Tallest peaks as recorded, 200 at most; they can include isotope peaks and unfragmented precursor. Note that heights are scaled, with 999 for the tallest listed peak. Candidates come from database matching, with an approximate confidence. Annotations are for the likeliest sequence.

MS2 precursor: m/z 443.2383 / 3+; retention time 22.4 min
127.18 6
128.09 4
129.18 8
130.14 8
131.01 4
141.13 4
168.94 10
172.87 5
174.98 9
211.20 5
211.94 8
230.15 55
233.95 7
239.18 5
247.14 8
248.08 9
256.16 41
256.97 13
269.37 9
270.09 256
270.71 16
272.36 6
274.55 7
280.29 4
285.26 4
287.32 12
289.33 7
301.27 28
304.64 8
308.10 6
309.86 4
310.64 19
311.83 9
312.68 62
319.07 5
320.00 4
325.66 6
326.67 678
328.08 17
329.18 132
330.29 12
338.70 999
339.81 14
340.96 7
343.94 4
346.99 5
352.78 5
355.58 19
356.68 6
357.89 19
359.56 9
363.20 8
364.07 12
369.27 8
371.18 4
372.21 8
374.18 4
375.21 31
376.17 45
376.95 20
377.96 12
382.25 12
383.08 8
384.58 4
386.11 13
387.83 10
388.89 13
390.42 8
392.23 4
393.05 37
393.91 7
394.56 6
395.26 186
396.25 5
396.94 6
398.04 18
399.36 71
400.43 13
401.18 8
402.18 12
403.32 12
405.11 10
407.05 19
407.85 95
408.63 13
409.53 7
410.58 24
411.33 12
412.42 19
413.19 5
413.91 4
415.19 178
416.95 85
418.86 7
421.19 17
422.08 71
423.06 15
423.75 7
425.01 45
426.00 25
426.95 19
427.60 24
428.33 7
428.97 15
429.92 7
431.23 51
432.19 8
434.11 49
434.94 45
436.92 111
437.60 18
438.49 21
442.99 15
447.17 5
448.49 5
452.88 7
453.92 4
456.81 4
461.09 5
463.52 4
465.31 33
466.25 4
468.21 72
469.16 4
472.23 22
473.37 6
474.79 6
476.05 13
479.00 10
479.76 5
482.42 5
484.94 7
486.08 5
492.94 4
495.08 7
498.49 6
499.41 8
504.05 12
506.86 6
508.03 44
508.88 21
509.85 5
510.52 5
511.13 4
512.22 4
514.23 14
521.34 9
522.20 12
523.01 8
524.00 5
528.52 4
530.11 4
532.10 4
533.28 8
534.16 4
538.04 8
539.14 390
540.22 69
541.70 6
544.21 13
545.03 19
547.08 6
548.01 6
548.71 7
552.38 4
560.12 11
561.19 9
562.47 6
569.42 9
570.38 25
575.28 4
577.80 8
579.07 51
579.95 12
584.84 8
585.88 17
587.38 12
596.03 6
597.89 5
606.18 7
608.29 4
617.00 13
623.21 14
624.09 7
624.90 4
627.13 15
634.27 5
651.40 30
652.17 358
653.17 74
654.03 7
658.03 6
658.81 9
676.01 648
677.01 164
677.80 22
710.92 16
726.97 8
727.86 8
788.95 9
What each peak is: {"338.70": "y_6++", "326.67": "b_4++", "676.01": "y_6+", "539.14": "b_3+", "652.17": "b_4+", "270.09": "b_3++", "395.26": "y_7++", "677.01": "y_6+ iso1", "653.17": "b_4+ iso1", "468.21": "b_7++", "540.22": "b_3+ iso1", "579.07": "y_5+", "508.03": "y_4+", "393.05": "y_3+", "410.58": "b_6++", "579.95": "y_5+ iso1", "393.91": "y_3+ iso1"}
Candidate: [TMT6plex]-ATHLPADSMR
How sure: 98%
Elemental formula: C53[13C]4H95N16[15N]O17S | Theoretical neutral mass: 1326.6917 Da | Residues whose order the peaks leave open: A1-H3, S8-R10

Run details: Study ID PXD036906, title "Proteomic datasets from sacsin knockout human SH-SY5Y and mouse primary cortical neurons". In terms of species, the sample is from Mus musculus. The protease used was trypsin. The technique used to fragment the peptides was CID. Low-resolution MS/MS; allow 0.5 m/z on fragment masses.